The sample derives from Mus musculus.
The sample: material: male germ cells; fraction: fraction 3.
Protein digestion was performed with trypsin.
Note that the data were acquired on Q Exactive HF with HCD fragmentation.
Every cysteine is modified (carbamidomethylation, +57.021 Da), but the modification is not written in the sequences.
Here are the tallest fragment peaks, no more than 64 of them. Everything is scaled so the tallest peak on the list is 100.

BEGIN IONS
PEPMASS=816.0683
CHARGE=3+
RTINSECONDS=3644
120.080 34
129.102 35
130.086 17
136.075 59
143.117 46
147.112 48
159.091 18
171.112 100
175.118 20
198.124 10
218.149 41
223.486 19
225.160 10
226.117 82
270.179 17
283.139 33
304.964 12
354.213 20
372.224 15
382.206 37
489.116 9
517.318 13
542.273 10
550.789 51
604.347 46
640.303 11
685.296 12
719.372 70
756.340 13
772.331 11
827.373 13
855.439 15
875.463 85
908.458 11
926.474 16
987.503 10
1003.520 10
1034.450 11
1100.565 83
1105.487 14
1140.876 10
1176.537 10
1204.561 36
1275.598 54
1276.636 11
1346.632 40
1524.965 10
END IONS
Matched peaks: 147.112 (y1), 218.149 (y2), 517.318 (y4), 604.347 (y5), 719.372 (y6), 875.463 (y8), 1003.520 (y9), 1100.565 (y10), 550.789 (y10++), 171.112 (b2), 270.179 (b3), 855.439 (b8), 926.474 (b9), 1204.561 (b11), 1275.598 (b12), 1346.632 (b13), 129.102 (y1-H2O), 130.086 (y1-NH3), 542.273 (y10-NH3++), 908.458 (b9-H2O), 143.117 (a2), 198.124 (internal PQ-CO), 226.117 (internal PQ), 283.139 (internal PQG), 382.206 (internal PQGV), 685.296 (internal PHTAYD), 136.075 (imm. Y), 159.091 (imm. W)
Likeliest peptide: VAVYSPHTAYDAAPQGVN(deam)SWLAK [0.99]
Calculated mass: 2445.1965 Da
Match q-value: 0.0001
Order not fixed by the main ion series: V1-A2, Y4-T8, Y10-D11, G16-V17, W20-L21